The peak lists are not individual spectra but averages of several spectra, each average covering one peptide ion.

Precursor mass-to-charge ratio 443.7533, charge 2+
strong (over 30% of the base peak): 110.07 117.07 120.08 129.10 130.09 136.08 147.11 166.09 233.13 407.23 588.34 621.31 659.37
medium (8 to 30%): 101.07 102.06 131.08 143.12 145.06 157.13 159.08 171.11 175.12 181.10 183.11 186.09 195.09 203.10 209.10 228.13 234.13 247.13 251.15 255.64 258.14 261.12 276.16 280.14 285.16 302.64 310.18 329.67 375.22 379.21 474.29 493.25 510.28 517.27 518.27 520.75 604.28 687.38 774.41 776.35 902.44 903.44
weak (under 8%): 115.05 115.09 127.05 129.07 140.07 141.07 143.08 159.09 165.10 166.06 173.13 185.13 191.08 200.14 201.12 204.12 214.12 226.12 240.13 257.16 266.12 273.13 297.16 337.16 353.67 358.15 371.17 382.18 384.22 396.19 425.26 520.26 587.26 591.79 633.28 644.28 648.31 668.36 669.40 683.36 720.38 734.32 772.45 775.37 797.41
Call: GGLANVVEK
Confidence in the match: 99%
Runners-up: n/a
PTMs: none; Stretches of unproven order: none
Peak labels:
mz,ion
147.11,y1
276.16,y2
375.22,y3
474.29,y4
588.34,y5
659.37,y6
772.45,y7
115.05,b2
228.13,b3
129.10,y1-H2O
130.09,y1-NH3
258.14,y2-H2O
396.19,b5-NH3
200.14,a3
102.06,immonium E

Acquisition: Sampled organism(s): Escherichia coli. Precursor fragmentation: HCD.